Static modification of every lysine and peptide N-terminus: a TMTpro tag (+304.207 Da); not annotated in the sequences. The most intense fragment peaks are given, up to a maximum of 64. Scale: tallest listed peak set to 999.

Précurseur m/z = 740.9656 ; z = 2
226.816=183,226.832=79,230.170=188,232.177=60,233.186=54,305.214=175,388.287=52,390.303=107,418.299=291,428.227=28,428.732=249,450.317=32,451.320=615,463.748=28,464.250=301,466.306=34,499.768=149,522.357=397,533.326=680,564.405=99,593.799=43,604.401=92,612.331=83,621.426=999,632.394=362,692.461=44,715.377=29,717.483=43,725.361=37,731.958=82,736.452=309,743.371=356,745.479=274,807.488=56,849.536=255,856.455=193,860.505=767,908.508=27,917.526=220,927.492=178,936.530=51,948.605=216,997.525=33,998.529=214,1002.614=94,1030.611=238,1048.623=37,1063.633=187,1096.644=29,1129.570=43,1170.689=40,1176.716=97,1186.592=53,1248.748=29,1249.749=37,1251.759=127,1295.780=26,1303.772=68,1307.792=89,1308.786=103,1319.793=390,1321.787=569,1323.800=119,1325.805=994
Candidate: LDVLDGLK (confidence 99%)
Modifications: only the fixed ones; Formula: C55[13C]14H119N11[15N]4O19; Calculated mass: 1479.9158 Da; Precursor error: +0.6 ppm; Matched intensity: 50%; Bonds covered: 7 of 7
Marked peaks: 451.320 is y1 | 564.405 is y2 | 621.426 is y3 | 736.452 is y4 | 849.536 is y5 | 948.605 is y6 | 1063.633 is y7 | 418.299 is b1 | 533.326 is b2 | 632.394 is b3 | 745.479 is b4 | 860.505 is b5 | 917.526 is b6 | 1030.611 is b7 | 390.303 is a1 | 604.401 is a3 | 717.483 is a4 | 1002.614 is a7 | 731.958 is prec-H2O²⁺ | 305.214 is intact tag
Looks chimeric with: YGSMIAAMGVEDAVAK, 3+, precursor 741.07. Ions: 522.357 is y2 | 612.331 is b3 | 692.461 is y4 | 743.371 is b4 | 807.488 is y5 | 856.455 is b5 | 927.492 is b6 | 936.530 is y6 | 998.529 is b7 | 1129.570 is b8 | 1186.592 is b9

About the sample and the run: Digest: trypsin. Tandem mass spectra were obtained on Orbitrap Fusion Lumos.